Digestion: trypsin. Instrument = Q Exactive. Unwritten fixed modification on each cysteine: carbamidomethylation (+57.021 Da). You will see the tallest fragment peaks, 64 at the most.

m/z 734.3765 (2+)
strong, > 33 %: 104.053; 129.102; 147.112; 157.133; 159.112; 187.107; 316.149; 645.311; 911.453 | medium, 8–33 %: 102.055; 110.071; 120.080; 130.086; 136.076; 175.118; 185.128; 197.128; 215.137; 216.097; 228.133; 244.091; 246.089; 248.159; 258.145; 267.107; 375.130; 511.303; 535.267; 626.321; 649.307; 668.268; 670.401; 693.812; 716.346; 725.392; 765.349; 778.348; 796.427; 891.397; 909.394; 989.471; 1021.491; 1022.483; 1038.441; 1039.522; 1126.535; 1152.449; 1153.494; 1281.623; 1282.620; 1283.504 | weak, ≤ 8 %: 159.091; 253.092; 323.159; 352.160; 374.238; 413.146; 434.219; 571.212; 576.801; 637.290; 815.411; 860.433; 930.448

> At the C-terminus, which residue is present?
K, lysine.

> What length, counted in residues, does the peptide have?
Residues: 13.

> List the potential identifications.
1. SVEIQDAVDHVQK - high, 99%

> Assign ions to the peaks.
102.055 = imm E, 110.071 = imm H, 129.102 = y1-18, 130.086 = y1-17, 147.112 = y1, 159.112 = a2, 187.107 = b2, 216.097 = internal QD-28, 228.133 = internal VQ, 244.091 = internal QD, 253.092 = internal DH, 258.145 = y2-17, 316.149 = b3, 352.160 = internal VDH, 374.238 = y3, 576.801 = y10^2, 626.321 = y5, 725.392 = y6, 796.427 = y7, 911.453 = y8, 1022.483 = y9-17
Looks chimeric with: AIMNEMENTADTK, 2+, precursor 734.33. Ions: 185.128 = b2, 248.159 = y2, 434.219 = y4, 535.267 = y5, 909.394 = y8, 1038.441 = y9